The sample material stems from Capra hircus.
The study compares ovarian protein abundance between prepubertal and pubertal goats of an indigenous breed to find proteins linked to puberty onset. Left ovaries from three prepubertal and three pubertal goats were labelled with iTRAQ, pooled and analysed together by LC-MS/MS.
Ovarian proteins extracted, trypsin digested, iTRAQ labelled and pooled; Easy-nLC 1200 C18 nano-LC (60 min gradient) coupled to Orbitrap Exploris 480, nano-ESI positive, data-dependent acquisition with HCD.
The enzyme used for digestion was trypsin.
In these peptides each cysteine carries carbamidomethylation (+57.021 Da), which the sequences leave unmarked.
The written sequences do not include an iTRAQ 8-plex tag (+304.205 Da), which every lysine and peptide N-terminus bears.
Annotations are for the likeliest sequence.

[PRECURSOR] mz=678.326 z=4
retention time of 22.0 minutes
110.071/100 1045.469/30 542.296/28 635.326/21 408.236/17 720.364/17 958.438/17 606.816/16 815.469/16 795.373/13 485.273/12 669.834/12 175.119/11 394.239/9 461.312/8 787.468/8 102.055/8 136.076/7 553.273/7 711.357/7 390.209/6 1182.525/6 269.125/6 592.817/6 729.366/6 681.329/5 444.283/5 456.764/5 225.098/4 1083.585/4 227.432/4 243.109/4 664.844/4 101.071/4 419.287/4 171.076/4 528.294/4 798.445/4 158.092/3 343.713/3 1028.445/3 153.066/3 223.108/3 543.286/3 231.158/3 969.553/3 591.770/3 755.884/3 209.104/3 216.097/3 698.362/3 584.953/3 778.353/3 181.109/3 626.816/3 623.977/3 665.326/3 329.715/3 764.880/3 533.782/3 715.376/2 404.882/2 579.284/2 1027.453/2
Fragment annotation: 175.12 -> y1 +R, 390.21 -> y3 +SQ, 553.27 -> y4 +Y, 681.33 -> y5 +Q, 795.37 -> y6 +N, 958.44 -> y7 +Y, 1045.47 -> y8 +S, 1182.53 -> y9 +H, 591.77 -> y9^2, 461.31 -> b1 +R, 231.16 -> b1^2, 343.71 -> b4^2 +PGA, 815.47 -> b5 +E, 408.24 -> b5^2, 456.76 -> b6^2 +P, 485.27 -> b7^2 +G, 1083.59 -> b8 +N, 542.30 -> b8^2, 606.82 -> b9^2 +E, 635.33 -> b10^2 +G, 729.37 -> b12^2 +ST, 764.88 -> b13^2 +A, 584.95 -> b15^3 +HS, 158.09 -> y1-NH3, 778.35 -> y6-NH3, 1027.45 -> y8-H2O, 1028.45 -> y8-NH3, 798.45 -> b5-NH3, 533.78 -> b8-NH3^2, 626.82 -> b10-NH3^2, 669.83 -> b11-H2O^2, 720.36 -> b12-H2O^2, 755.88 -> b13-H2O^2, 787.47 -> a5, 181.11 -> internal AH-CO, 209.10 -> internal AH, 216.10 -> internal SQ, 225.10 -> internal HS, 243.11 -> internal NQ, 269.13 -> internal PGN, 101.07 -> Imm-Q, 102.06 -> Imm-E, 110.07 -> Imm-H, 136.08 -> Imm-Y
Best match: RPGAEPGNEGSTAHSYNQYSQR
How sure: 99%
PTMs: only the fixed ones | Chemical formula: C106[13C]7H172N37[15N]O40 | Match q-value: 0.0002 | From protein: Fibronectin (FN1, A0A8C2PDG4) | Protein positions: 2465-2486